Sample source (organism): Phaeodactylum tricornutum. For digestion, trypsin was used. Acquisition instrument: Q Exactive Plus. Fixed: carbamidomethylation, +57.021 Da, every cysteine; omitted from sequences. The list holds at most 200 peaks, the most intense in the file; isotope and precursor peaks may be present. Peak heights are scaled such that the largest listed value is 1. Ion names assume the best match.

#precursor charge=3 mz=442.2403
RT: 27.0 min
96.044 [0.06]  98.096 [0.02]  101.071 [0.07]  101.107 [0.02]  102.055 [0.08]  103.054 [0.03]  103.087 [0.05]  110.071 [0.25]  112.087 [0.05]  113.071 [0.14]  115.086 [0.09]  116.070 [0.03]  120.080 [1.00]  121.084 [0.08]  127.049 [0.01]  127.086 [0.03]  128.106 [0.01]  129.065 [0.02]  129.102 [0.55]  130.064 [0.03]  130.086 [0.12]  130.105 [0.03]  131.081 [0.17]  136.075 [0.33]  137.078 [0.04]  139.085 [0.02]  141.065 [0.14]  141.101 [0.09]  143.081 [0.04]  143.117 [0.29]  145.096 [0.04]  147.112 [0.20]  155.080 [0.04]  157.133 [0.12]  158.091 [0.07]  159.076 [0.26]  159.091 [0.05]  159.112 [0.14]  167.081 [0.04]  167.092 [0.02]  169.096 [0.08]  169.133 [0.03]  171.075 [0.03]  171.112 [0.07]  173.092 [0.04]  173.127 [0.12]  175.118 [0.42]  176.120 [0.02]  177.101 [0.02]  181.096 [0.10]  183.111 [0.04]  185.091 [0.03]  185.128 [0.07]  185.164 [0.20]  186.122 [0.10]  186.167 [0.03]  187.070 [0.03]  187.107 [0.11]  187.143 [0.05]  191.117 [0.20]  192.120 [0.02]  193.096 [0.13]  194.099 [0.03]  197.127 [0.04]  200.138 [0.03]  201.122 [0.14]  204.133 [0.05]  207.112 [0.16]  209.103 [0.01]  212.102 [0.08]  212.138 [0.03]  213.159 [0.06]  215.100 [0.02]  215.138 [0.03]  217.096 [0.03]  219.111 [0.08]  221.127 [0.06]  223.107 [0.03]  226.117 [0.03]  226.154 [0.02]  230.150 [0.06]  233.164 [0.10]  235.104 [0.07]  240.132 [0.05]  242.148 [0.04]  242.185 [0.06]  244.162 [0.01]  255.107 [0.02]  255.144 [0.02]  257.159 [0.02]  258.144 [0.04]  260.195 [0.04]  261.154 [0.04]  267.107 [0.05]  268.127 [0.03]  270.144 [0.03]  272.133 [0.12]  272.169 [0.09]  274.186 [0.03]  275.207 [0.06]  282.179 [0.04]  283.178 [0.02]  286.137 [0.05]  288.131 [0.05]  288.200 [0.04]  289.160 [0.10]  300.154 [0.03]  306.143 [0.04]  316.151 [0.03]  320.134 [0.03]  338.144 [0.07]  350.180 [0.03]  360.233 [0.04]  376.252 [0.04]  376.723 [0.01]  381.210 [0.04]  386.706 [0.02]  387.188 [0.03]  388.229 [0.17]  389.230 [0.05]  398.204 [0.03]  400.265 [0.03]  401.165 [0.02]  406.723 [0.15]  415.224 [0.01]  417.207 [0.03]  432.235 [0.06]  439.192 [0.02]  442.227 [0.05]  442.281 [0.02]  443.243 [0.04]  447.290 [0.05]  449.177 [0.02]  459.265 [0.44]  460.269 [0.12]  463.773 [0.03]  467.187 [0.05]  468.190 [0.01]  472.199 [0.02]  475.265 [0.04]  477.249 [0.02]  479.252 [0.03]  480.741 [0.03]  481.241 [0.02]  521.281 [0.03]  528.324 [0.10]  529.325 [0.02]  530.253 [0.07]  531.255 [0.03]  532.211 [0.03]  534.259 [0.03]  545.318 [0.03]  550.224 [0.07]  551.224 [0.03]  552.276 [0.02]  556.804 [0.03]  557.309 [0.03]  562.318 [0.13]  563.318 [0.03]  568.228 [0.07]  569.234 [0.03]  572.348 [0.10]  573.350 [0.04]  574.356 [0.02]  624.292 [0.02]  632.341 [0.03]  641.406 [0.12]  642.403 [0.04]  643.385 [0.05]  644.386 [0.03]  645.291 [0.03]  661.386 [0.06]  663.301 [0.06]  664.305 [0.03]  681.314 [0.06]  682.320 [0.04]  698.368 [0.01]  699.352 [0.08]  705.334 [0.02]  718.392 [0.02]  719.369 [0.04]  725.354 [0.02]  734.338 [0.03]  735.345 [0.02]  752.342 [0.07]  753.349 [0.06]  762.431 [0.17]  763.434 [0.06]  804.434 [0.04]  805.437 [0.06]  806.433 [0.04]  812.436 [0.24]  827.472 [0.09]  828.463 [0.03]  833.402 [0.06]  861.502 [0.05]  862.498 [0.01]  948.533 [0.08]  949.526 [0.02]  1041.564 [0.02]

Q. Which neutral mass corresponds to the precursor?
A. 1323.699 Da, which is the difference m/z − 1.00728 multiplied by 3.

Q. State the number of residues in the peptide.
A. It contains 13 residues.

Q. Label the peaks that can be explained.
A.
* 147.112 = y1+ +K
* 275.207 = y2+ +K
* 376.252 = y3+ +T
* 447.290 = y4+ +A
* 562.318 = y5+ +D
* 661.386 = y6+ +V
* 762.431 = y7+ +T
* 861.502 = y8+ +V
* 948.533 = y9+ +S
* 159.076 = b2+ +GT
* 129.102 = y1-H2O+
* 130.086 = y1-NH3+
* 141.065 = b2-H2O+
* 212.102 = b3-H2O+
* 131.081 = a2+
* 286.137 = int VDA
* 288.131 = int AFS-H2O
* 306.143 = int AFS
* 316.151 = int TVD
* 387.188 = int TVDA
* 101.107 = immonium K
* 120.080 = immonium F
* 121.084 = immonium F M+1
* 130.105 = y1-H2O+ M+1
* 563.318 = y5+ M+1
* 763.434 = y7+ M+1
* 862.498 = y8+ M+1

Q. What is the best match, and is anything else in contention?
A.
1. GTAFSVTVDATKK (99%)
Another precursor seems to contribute: EAHETLAIAVNR (3+, m/z 441.91): y1+ 175.118, y2+ 289.160, b3+ 338.144, y3+ 388.229, y4+ 459.265, b4+ 467.187, y5+ 572.348, y6+ 643.385, b6+ 681.314